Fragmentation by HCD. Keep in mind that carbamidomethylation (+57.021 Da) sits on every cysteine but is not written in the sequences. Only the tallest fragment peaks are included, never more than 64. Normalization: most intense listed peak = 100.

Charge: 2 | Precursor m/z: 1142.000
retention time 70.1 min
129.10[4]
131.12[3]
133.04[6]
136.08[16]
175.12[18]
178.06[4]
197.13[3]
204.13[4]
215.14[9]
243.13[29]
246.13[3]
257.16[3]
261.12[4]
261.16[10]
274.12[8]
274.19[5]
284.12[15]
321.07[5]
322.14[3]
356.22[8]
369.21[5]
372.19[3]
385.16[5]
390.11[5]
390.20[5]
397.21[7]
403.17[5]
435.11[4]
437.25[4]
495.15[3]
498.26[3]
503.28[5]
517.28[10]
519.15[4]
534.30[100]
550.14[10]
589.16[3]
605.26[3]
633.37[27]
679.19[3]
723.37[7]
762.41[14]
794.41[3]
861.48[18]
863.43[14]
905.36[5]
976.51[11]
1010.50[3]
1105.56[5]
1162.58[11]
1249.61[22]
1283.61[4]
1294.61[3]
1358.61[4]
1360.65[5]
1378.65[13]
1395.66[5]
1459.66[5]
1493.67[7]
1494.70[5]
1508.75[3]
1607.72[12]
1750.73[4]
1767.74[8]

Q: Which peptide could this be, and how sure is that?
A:
  LELCCNDESGEDVEVPYVR, probability 99%

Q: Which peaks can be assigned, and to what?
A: y4 (534.30) | b2 (243.13) | y5 (633.37) | y11 (1249.61) | y7 (861.48) | y1 (175.12) | immonium Y (136.08) | y6 (762.41) | y12 (1378.65) | y14 (1607.72) | y10 (1162.58) | y8 (976.51) | CCND internal (550.14) | y4-NH3 (517.28) | a2 (215.14) | y15 (1767.74) | LC internal (274.12) | b3 (356.22) | y13 (1493.67) | immonium C(cam) (133.04) | CC internal (321.07) | y9 (1105.56) | ELC-H2O internal (385.16) | y12-H2O (1360.65) | CND internal (390.11) | y2 (274.19) | ELC internal (403.17) | b7 (905.36) | y15-NH3 (1750.73) | CNDE internal (519.15) | PY internal (261.12) | CCN internal (435.11) | y3 (437.25) | y2-NH3 (257.16) | LC-CO internal (246.13) | VP internal (197.13)

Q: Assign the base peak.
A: For m/z 534.30, the assignment is y4: the last 4 residues (PYVR), charge 1+.

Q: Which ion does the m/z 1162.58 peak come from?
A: The annotation at m/z 1162.58 is y10, which stands for the last 10 residues (GEDVEVPYVR), charge 1+.

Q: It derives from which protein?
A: Ubiquitin-like modifier-activating enzyme 1 (UBA1, P22314), residues 1036 to 1054.

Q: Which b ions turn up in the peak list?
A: b2, b3 and b7.